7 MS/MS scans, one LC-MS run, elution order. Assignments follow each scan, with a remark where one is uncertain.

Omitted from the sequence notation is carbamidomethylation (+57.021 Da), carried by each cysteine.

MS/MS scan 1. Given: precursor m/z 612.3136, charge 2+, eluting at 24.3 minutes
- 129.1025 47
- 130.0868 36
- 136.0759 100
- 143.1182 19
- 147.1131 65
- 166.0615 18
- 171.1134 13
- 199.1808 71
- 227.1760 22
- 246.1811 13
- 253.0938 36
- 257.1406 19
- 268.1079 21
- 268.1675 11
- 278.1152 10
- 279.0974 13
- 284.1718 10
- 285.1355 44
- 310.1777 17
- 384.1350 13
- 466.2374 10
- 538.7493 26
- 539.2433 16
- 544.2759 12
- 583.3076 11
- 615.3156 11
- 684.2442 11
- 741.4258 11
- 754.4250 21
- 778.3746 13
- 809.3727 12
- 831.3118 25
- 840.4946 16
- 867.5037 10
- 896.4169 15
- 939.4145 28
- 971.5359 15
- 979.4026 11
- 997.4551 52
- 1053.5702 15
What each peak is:
147.1131  y1 +K
809.3727  y7
997.4551  y9 +TS
227.1760  b2 +IL
129.1025  y1-H2O
130.0868  y1-NH3
199.1808  a2
Peptide: ILTSSDDMTIK
Posterior probability: 0.85
Lower-ranked matches: anything else, probability 0.15
Formula: C51H90N12O20S
Intensity explained: 32%
Bond coverage: 3 of 10
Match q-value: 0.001
Residues the ladder does not order: T3-S4, S5-I10

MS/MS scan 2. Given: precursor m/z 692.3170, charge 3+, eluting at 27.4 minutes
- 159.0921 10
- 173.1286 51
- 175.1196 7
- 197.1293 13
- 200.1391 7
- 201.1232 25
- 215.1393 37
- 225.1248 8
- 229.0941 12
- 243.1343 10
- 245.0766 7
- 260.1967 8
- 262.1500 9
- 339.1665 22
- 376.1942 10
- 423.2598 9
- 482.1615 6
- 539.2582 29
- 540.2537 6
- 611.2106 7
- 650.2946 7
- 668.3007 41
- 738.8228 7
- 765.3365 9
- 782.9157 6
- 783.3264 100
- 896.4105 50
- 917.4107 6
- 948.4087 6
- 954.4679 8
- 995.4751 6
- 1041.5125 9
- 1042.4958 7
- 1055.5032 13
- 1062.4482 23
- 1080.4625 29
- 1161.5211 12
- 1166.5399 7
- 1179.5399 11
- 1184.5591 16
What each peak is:
175.1196  y1 +R
262.1500  y2 +S
376.1942  y3 +N
539.2582  y4 +Y
668.3007  y5 +E
783.3264  y6 +D
896.4105  y7 +L
995.4751  y8 +V
738.8228  y12 2+
243.1343  b2 +EL
1080.4625  b9
1179.5399  b10 +V
650.2946  y5-H2O
225.1248  b2-H2O
339.1665  b3-H2O
948.4087  b8-H2O
1062.4482  b9-H2O
1161.5211  b10-H2O
215.1393  a2
245.0766  internal-DE
482.1615  internal-HDN[Deamidated]N
Peptide: ELNLEHDN[Deamidated]NVLDEYNSR
Posterior probability: 0.70
Lower-ranked matches: ELNLEHDNN[Deamidated]VLDEYNSR, probability 0.25
Localization is not certain.

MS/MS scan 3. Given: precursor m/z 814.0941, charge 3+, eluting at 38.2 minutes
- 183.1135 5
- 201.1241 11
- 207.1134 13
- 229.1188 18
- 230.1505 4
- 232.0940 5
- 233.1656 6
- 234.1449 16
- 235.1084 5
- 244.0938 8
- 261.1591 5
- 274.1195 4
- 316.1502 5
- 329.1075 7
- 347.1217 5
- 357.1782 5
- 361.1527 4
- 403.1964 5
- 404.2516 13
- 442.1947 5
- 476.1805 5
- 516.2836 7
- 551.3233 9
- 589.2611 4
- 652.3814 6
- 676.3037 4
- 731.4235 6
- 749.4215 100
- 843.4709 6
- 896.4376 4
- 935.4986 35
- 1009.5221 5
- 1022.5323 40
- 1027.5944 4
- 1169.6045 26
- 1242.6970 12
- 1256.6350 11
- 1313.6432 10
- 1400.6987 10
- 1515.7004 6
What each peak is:
1242.6970  y12
235.1084  b2 +AY
207.1134  a2
Peptide: AYDDLIDYTKPGDTVELTGILK
Posterior probability: 0.55
Lower-ranked matches: anything else, probability 0.45

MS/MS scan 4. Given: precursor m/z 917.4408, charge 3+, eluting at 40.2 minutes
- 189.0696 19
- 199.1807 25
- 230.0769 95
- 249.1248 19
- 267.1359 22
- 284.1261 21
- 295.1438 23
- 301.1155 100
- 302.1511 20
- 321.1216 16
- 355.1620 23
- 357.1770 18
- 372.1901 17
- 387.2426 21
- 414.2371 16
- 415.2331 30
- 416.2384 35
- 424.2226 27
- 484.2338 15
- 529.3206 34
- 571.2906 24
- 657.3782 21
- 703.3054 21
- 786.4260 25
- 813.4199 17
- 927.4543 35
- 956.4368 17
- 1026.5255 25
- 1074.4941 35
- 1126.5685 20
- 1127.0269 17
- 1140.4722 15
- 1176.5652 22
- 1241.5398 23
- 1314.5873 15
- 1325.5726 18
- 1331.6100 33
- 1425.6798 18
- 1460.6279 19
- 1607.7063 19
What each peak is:
424.2226  y3 +NYK
571.2906  y4 +F
813.4199  y6 +EL
927.4543  y7 +N
1026.5255  y8 +V
230.0769  b2 +N[Deamidated]N
301.1155  b3 +A
357.1770  internal-NEL
Peptide: N[Deamidated]NAVVGNIGHFDDEIQVNELFNYK
Posterior probability: 0.50
Lower-ranked matches: NN[Deamidated]AVVGNIGHFDDEIQVNELFNYK, probability 0.35
Localization is not certain.

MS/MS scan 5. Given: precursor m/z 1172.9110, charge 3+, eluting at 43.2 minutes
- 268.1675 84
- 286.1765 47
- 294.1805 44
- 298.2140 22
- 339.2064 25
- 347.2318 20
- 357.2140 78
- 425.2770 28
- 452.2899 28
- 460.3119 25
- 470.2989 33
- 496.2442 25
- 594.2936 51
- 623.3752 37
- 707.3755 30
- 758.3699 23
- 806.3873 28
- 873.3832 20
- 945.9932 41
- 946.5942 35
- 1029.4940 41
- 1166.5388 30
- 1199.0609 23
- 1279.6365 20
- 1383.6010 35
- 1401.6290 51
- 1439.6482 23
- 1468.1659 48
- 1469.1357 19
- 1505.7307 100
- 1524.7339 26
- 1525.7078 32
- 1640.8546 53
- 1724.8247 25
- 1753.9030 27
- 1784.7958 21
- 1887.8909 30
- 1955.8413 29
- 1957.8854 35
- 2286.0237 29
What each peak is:
294.1805  y2 +FK
496.2442  y4 +SD
758.3699  y6 +YV
873.3832  y7 +D
1029.4940  y9 +GV
1166.5388  y10 +H
1279.6365  y11 +L
1505.7307  y13 +PE
1955.8413  y17
286.1765  b3 +ATL
357.2140  b4 +A
470.2989  b5 +L
268.1675  b3-H2O
339.2064  b4-H2O
452.2899  b5-H2O
298.2140  internal-LAL
Peptide: ATLALLGSYTIQSELGDYDPELHGVDYVSDFK
Posterior probability: 0.90
Lower-ranked matches: none
Formula: C159H238N36O54
Intensity explained: 46%
Bond coverage: 12 of 31
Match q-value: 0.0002
Residues the ladder does not order: A1-L3, L6-L15, G16-D19, P20-E21, G24-V25, Y27-V28, S29-D30, F31-K32

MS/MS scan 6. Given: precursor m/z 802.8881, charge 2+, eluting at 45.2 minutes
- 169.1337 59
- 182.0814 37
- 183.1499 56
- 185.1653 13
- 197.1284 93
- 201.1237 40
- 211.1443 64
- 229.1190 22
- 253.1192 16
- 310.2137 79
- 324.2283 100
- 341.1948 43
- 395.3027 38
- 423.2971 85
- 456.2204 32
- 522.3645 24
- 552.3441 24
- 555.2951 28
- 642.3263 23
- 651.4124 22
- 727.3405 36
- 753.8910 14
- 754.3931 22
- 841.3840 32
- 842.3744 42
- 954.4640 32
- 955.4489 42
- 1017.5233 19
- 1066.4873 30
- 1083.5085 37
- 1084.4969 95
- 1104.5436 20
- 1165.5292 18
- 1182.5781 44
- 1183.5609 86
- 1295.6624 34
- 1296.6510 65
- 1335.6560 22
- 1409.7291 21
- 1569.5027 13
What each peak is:
182.0814  y1 +Y
253.1192  y2 +A
229.1190  b2 +DI
642.3263  b5 +IYH
1104.5436  b9
201.1237  a2
Peptide: DIIYHLFDSFTAY
Posterior probability: 0.90
Lower-ranked matches: none
Formula: C78H105N15O22
Intensity explained: 10%
Bond coverage: 5 of 12
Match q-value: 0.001
Residues the ladder does not order: D1-I2, I3-H5, L6-S9, F10-T11

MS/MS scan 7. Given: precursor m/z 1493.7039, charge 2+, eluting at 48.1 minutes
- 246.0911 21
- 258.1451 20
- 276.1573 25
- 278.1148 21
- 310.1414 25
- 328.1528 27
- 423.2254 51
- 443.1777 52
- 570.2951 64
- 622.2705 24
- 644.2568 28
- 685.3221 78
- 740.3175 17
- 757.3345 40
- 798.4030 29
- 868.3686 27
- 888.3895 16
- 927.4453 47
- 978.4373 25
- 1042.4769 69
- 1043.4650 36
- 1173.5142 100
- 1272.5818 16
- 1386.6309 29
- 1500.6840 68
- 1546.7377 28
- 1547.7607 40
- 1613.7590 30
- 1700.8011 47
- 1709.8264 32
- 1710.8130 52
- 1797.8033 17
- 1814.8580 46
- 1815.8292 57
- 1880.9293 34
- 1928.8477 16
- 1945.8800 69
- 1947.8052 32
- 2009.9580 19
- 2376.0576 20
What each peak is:
1546.7377  y12
1709.8264  y13 +Y
246.0911  b2 +MN
622.2705  b5 +YNV
978.4373  b8 +ENI
Peptide: MNYNVENIEGIYPETFYMEEILFK
Posterior probability: 0.60
Lower-ranked matches: anything else, probability 0.40

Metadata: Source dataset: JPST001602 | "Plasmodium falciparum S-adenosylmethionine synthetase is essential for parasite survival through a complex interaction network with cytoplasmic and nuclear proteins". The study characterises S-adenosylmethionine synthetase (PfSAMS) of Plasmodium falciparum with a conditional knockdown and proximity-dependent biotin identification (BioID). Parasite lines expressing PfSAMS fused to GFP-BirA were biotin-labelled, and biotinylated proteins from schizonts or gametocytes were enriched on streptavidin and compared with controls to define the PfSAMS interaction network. Enzyme: trypsin. Fragmentation was done with HCD.